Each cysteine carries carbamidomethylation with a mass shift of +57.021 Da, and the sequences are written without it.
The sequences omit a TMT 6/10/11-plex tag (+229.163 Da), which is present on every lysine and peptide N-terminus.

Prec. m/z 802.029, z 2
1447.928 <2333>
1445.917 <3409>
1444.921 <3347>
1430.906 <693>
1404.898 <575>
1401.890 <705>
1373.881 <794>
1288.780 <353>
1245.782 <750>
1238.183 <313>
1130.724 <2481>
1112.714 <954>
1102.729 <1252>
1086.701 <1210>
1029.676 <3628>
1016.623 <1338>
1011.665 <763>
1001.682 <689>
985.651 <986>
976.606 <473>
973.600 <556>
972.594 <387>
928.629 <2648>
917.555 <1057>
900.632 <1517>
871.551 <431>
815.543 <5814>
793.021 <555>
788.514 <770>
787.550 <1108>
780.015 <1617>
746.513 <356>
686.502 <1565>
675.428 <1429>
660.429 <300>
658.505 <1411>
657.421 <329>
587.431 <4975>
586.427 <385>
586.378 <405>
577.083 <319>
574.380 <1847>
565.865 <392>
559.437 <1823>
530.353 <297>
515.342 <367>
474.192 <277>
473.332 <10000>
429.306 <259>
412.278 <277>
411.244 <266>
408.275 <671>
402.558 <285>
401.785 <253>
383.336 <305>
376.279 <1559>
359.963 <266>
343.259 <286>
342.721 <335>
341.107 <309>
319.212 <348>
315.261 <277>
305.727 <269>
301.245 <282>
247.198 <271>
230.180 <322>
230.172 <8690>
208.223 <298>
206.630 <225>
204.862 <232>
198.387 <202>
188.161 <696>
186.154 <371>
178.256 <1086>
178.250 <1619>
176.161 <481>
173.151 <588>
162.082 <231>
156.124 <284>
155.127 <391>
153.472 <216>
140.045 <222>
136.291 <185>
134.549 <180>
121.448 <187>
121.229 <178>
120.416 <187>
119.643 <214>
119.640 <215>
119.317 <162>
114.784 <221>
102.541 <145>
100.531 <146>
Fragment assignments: y2 473.33, intact tag 230.17, b3 815.54, b1 587.43, b5 1029.68, b4 928.63, b6 1130.72, y3 574.38, a1 559.44, b2 686.50, y1 376.28, a4 900.63, y4 675.43, a2 658.51, y7 1016.62, a6 1102.73, a3 787.55, y6 917.56, b6-18 1112.71, y5 788.51, b5-18 1011.67, a5 1001.68, parent-18^2 793.02, b6^2 565.87, b5^2 515.34, y4-18 657.42
Proposed peptide: KVEITTPK (99%)
PTMs: only the fixed ones | Molecular formula: C65[13C]12H134N13[15N]3O19 | Calculated mass: 1602.0325 Da | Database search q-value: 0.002 | Source protein: CheC, inhibitor of MCP methylation / FliN fusion protein (Dhaf_4142, B8FTQ8) | Position in protein: 63-70 | Taxon: Desulfitobacterium hafniense | Neutral mass: 1602.043 Da | Order not fixed by the main ion series: none

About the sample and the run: Organism of origin: Desulfitobacterium hafniense DCB-2. Digestion enzyme: trypsin. Fragmentation: HCD; instrument: Orbitrap Fusion Lumos.